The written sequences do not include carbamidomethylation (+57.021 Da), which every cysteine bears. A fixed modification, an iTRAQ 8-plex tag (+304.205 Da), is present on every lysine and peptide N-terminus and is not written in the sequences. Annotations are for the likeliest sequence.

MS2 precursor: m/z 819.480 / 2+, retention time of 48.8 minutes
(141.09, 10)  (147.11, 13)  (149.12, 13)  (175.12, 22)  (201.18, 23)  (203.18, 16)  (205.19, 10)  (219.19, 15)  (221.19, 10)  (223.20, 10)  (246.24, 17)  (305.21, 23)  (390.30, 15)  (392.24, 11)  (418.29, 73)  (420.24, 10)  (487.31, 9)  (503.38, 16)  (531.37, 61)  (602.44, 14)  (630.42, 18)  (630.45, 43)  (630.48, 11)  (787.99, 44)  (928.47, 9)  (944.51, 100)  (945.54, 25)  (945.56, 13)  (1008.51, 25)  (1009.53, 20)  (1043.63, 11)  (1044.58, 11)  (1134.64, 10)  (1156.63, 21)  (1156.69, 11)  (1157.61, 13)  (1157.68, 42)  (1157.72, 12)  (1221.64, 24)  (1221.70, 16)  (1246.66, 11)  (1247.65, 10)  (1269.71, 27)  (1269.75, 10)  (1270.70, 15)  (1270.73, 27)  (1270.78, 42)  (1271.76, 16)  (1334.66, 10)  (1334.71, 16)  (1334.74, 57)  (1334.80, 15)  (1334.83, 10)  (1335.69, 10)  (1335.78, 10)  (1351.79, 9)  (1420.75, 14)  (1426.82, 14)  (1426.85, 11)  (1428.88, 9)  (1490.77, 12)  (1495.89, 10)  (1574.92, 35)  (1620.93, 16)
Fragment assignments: y8-CH4SO+ (944.51) | b1+ (418.29) | b2+ (531.37) | b3+ (630.45) | y8+ (1008.51) | whole tag (305.21) | y1+ (175.12) | a2+ (503.38) | a1+ (390.30) | a3+ (602.44)
Call: LLVPYLM[+15.9949]EAIR
Probability correct: 0.90
Chemical formula: C69[13C]7H128N17[15N]O19S
Monoisotopic mass: 1636.9529 Da
Explained intensity: 31%
Bond coverage: 4 of 10
Source protein: 3-hydroxyacyl-CoA dehydrogenase (HADH, A0ABI7YAW0)
Order not fixed by the main ion series: P4-I10

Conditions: The origin of the sample is Felis catus. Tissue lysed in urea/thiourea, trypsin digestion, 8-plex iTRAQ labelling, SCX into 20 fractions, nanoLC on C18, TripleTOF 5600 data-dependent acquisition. Experimental condition: time: 7 days post-infection. Protease for the digest: trypsin. Source instrument: TripleTOF 5600.